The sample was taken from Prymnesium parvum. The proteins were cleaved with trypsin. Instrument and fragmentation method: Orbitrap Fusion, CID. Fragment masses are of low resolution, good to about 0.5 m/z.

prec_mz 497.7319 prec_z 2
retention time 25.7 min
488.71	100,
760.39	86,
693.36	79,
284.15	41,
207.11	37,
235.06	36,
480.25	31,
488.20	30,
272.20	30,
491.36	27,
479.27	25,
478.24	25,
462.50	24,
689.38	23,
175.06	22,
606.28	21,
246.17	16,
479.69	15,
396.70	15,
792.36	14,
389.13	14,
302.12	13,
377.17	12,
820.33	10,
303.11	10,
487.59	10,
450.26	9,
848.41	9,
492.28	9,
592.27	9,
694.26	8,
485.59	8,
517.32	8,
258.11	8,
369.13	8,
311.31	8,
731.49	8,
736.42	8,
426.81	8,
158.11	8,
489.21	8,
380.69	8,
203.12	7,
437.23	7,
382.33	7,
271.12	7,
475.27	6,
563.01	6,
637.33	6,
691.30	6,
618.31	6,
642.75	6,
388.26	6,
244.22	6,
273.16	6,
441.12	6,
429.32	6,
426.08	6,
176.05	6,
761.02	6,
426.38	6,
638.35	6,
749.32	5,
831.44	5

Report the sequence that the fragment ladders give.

The 2+ precursor at m/z 497.7319 corresponds to a neutral mass of 993.449 Da.

For the y series, read from the C-terminus and start from water plus a proton (19.018):
y2 246.17: +227.15 = maybe A + R, or K/Q + V, or L/I + N; order not shown
y3 377.17: +131.00 = M
y4 478.24: +101.07 = T
y5 606.28: +128.04 = K/Q
y6 693.36: +87.08 = S
y7 792.36: +99.00 = V
Going from the last y ion to the whole peptide (MH+): 202.10 = maybe A + M, or D + S, or T + T; order not shown

b-ion series, N-terminus onward, starting at 1.007 (a proton):
b2 203.12: +202.11 = maybe A + M, or D + S, or T + T; order not shown
b3 302.12: +99.00 = V
b4 389.13: +87.01 = S
b5 517.32: +128.19 = K/Q
b6 618.31: +100.99 = T
b7 749.32: +131.01 = M
b8 820.33: +71.01 = A
End of the b ladder to MH+ - H2O: 156.12 = R

That gives [202.11 Da]VS(K/Q)TMAR; these steps do not settle the rest.

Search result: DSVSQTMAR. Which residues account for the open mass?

202.11: DS, 202.059 by calculation
The whole peptide comes to 993.455 Da, against 993.449 measured.

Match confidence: 99%
Marked peaks: 158.11 (y1-17); 175.06 (y1 or a2); 203.12 (b2); 246.17 (y2); 284.15 (b3-18); 302.12 (b3); 377.17 (y3); 389.13 (b4); 396.70 (y7(2+)); 478.24 (y4); 488.71 (prec-18(2+)); 517.32 (b5); 606.28 (y5); 618.31 (b6); 693.36 (y6); 694.26 (y6 iso1); 749.32 (b7); 792.36 (y7); 820.33 (b8)